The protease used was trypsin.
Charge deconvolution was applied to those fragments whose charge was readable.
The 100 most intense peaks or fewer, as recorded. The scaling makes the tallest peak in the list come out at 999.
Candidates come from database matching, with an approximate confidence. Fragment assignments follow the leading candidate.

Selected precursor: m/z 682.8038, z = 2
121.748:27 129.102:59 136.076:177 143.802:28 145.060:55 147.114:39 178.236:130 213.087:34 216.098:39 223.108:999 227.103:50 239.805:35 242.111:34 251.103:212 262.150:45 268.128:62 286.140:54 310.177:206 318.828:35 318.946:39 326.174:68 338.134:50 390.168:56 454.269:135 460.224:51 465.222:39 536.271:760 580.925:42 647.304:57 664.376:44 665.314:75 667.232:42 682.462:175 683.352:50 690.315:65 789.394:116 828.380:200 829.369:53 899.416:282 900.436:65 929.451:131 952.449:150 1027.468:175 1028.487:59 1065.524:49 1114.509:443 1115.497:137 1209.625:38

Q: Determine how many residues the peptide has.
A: Its length is 12 residues.

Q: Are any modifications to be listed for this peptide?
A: The answer is no.

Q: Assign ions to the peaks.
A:
| m/z | ion |
|---|---|
| 223.108 | a2 |
| 536.271 | y4 |
| 1114.509 | y10 |
| 899.416 | y7 |
| 251.103 | b2 |
| 310.177 | y2 |
| 828.380 | y6 |
| 136.076 | immonium Y |
| 1027.468 | y9 |
| 952.449 | y8-H2O |
| 665.314 | y5 |
| 129.102 | y1-H2O |
| 647.304 | y5-H2O |
| 390.168 | int YEP |
| 145.060 | int SG |
| 338.134 | b3 |
| 227.103 | int EP |
| 147.114 | y1 |
| 216.098 | int SGA |

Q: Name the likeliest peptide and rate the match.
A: SYSGAAYEPEYK
P(correct): 99%
Next best: none in contention

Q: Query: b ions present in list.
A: b2 and b3.

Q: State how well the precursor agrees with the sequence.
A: From the calculated m/z, 682.8039, an error of -0.1 ppm follows.

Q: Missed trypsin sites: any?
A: There are none.

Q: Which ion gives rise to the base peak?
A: m/z 223.108: a2, the first 2 residues (SY), charge 1+, minus CO.